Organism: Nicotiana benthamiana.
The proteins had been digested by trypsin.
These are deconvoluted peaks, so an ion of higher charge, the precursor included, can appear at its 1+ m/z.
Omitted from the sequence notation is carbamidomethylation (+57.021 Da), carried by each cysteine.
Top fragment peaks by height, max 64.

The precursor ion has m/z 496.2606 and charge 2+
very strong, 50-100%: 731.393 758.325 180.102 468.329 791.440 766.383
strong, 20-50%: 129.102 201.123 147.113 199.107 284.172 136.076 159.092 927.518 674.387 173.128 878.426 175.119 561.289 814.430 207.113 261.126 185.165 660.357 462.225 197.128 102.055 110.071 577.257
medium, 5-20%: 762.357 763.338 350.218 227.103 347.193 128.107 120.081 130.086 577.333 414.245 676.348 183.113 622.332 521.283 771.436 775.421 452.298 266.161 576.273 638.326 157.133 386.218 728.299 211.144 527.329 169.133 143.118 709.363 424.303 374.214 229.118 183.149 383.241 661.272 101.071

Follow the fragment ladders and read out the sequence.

The precursor appears at m/z 496.2606 with charge 2+; its neutral mass is 990.507 Da.

y series from the C-terminal end, starting value H2O + H+ (19.018):
y1 147.113: +128.095 = K
y3 347.193: +200.080 = a gap that may be A + E (this step gives no order)
y4 462.225: +115.032 = D
y5 561.289: +99.064 = V
y6 660.357: +99.068 = V
y7 731.393: +71.036 = A
y8 878.426: +147.033 = M(+15.99)
From the last y ion to the intact peptide (MH+): 113.09 = L/I

The steps fix LM[+15.9949]AVVD[200.080]K, where a mass stands for residues that they leave open. L is written for L/I.

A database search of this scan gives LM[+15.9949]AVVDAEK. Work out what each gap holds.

AE weighs 200.080, for the gap of 200.080.
Its calculated mass is 990.506 Da, and the precursor gives 990.507.

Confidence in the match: 99%
Labelled peaks:
102.055  imm E
129.102  y1-H2O
130.086  y1-NH3
147.113  y1
197.128  b2-CH4SO
261.126  b2
347.193  y3
462.225  y4
561.289  y5
660.357  y6
731.393  y7
814.430  y8-CH4SO
878.426  y8